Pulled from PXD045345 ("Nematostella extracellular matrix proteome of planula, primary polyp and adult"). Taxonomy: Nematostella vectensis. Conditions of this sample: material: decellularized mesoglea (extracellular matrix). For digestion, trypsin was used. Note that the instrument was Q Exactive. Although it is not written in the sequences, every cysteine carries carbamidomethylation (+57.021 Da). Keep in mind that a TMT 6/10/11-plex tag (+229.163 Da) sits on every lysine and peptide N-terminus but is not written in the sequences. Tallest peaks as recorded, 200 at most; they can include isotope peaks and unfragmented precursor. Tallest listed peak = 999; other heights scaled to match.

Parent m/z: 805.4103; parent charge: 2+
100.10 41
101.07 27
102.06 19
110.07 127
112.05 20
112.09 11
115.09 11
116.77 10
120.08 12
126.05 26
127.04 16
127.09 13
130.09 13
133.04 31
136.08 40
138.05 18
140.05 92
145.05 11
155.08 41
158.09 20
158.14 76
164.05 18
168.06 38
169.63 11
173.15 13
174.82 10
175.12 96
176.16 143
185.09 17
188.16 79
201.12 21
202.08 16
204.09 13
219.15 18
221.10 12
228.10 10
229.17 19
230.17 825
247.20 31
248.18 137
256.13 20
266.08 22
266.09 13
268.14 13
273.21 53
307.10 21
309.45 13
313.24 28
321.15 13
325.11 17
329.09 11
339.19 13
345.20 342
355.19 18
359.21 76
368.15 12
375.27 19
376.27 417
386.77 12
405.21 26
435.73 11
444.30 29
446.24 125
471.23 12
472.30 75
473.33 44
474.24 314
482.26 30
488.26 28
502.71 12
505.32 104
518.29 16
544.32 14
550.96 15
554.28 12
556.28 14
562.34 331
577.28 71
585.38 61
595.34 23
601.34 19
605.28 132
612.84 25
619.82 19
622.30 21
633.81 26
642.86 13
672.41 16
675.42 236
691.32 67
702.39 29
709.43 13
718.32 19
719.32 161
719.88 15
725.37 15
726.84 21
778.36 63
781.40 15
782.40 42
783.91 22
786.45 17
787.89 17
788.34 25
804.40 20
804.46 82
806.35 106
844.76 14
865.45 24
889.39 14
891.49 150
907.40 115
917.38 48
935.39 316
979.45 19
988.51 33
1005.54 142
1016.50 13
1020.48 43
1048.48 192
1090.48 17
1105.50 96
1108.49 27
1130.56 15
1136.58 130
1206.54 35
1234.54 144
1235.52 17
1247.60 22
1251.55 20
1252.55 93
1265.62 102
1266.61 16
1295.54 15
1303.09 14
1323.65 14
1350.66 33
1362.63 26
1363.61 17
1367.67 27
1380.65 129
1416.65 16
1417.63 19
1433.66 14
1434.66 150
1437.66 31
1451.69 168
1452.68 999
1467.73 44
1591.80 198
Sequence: DEMNSELGEK
Confidence in the match: 0.99
PTMs: only the fixed ones | Formula: C61[13C]8H114N14[15N]2O25S | Calculated mass: 1608.8071 Da | Precursor mass error: -0.6 ppm | Bond coverage: 8 of 9 | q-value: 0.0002 | Taxon: Nematostella vectensis | Order taken from the database: S5-E6
Peak assignments: 376.27 (y(1)), 505.32 (y(2)), 562.34 (y(3)), 675.42 (y(4)), 891.49 (y(6)), 1005.54 (y(7)), 1136.58 (y(8)), 1265.62 (y(9)), 345.20 (b(1)), 474.24 (b(2)), 605.28 (b(3)), 719.32 (b(4)), 935.39 (b(6)), 1048.48 (b(7)), 1105.50 (b(8)), 1234.54 (b(9)), 544.32 (y(3)-H2O), 786.45 (y(5)-H2O), 988.51 (y(7)-NH3), 1247.60 (y(9)-H2O), 788.34 (b(5)-H2O), 917.38 (b(6)-H2O), 446.24 (a(2)), 577.28 (a(3)), 691.32 (a(4)), 907.40 (a(6)), 1020.48 (a(7)), 1206.54 (a(9)), 202.08 (internal NS), 102.06 (imm(E)), 230.17 (cleaved tag)